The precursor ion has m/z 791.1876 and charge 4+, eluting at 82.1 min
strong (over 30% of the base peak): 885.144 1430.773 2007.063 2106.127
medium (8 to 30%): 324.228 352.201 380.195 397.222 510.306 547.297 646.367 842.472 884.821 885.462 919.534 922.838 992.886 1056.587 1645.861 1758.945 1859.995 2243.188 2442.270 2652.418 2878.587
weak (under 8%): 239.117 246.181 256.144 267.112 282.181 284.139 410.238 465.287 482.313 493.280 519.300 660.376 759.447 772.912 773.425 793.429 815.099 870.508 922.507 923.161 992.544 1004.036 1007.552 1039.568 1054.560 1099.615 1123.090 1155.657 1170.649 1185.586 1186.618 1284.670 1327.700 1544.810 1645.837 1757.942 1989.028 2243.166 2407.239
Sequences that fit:
1) WPLLPLAQHVFTLTNPYATRPAQQTAVK 99%
Modified residues: none; Chemical formula: C148H229N39O38; Error: +0.9 ppm; Matched intensity: 71%; Bond coverage: 17 of 27; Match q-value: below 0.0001; Protein match: PCI domain-containing protein (SMACR_06143, A0A8S8ZEF2); Taxon: Sordaria macrospora; Stretches of unproven order: P5-L6, A7-Q8, P16-Y17, T19-R20, P21-A26, V27-K28
Annotated peaks: 246.181 [y2], 256.144 [a2], 282.181 [internal PLA], 284.139 [b2], 324.228 [internal PLL], 397.222 [b3], 410.238 [internal PLAQ], 482.313 [a4], 510.306 [b4], 547.297 [internal PLAQH], 646.367 [internal PLAQHV], 772.912 [y14²⁺], 842.472 [y8], 919.534 [b8], 922.507 [y25³⁺], 922.838 [y25³⁺+i], 992.544 [y27³⁺], 992.886 [y27³⁺+i], 1004.036 [y18²⁺], 1039.568 [b9-NH3], 1056.587 [b9], 1099.615 [y10], 1155.657 [b10], 1170.649 [y11], 1430.773 [y13], 1544.810 [y14], 1645.861 [y15], 1758.945 [y16], 1859.995 [y17], 2007.063 [y18], 2106.127 [y19], 2243.188 [y20], 2442.270 [y22], 2652.418 [y24], 2878.587 [y26]

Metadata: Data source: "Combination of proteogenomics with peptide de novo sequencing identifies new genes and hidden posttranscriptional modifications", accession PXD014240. The sample originates from Sordaria macrospora. Experimental condition: strain: R19027 (wild type); genotype: wild type; genome: PRJNA391581; material: mycelium; time: 7 days; medium: BMM liquid medium; method: trypsin digestion, pH 8. The enzyme used for digestion was trypsin.